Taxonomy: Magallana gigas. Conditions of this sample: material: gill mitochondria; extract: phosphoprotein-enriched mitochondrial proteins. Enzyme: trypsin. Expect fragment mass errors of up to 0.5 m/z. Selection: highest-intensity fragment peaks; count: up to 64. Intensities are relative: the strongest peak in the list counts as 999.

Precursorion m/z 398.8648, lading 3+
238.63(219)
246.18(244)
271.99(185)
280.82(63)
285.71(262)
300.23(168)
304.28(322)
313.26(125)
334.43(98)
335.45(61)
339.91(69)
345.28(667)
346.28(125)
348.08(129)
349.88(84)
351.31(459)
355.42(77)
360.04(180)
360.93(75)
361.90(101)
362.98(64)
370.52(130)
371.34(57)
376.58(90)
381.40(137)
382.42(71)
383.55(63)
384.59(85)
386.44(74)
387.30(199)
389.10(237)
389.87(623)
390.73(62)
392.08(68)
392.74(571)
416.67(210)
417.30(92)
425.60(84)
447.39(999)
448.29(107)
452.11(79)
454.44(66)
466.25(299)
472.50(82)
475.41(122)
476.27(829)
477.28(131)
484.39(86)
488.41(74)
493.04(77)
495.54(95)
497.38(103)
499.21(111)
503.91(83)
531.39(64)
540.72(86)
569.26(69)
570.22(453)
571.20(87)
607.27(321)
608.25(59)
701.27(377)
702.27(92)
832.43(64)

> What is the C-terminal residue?
It is arginine (R).

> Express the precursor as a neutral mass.
The m/z less the proton mass (1.00728), all multiplied by 3, is 1193.573 Da.

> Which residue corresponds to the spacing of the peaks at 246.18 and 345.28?
That is a gap of 99.10, so it matches valine (V) (residue mass 99.07).

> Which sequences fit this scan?
EKQMAMMVAR [confident]

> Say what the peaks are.
246.18: y2
304.28: y5(2+)
339.91: y6(2+)
345.28: y3
351.31: b6-18(2+)
360.04: b6(2+)
425.60: b7(2+)
475.41: b8(2+)
476.27: y4
477.28: y4 13C
499.21: b4-18
607.27: y5
608.25: y5 13C
832.43: b7-18

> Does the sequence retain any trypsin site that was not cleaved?
1 left uncut: after K2.